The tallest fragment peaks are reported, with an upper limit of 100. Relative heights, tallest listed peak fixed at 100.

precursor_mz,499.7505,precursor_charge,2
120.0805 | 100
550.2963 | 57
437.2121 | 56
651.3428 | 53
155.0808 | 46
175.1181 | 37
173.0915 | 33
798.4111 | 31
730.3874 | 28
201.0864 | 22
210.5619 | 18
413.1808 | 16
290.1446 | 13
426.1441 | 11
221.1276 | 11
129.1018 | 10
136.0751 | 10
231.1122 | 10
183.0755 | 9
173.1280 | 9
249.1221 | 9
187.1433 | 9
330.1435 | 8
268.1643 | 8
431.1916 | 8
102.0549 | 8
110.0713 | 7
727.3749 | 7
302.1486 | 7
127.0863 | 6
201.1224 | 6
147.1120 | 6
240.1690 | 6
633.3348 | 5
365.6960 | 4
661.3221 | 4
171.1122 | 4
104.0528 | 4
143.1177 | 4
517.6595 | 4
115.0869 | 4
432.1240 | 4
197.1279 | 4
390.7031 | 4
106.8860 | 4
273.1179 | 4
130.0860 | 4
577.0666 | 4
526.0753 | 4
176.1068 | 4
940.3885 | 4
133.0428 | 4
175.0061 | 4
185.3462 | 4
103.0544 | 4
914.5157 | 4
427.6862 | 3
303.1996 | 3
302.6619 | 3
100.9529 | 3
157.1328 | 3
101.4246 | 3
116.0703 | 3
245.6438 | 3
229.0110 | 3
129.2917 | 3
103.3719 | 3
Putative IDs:
* EAFTLFDR, confident, 99%
Mods: none | Formula: C46H67N11O14 | Calculated monoisotopic mass: 997.4869 Da | Precursor error: -0.4 ppm | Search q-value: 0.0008 | From protein: Myosin-2 essential light chain-like (LOC116297489, A0A6P8I212) | Protein positions: 14-21 | Observed mass: 997.486 Da
Marked peaks:
102.05: a_1
120.08: imm(F)
173.09: a_2
175.12: y_1
183.08: b_2-H2O
201.09: b_2
221.13: internal FT-CO
231.11: internal FT-H2O
249.12: internal FT
273.12: y_2-NH3
290.14: y_2
330.14: b_3-H2O
390.70: y_6-H2O^2
431.19: b_4-H2O
437.21: y_3
550.30: y_4
633.33: y_5-H2O
651.34: y_5
798.41: y_6

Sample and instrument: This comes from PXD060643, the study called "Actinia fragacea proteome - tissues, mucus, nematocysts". The origin of the sample is Actinia fragacea. Sample conditions: extract: SDT buffer protein extract, trypsin digest. The sample was digested using trypsin. Tandem mass spectra were obtained on Q Exactive HF.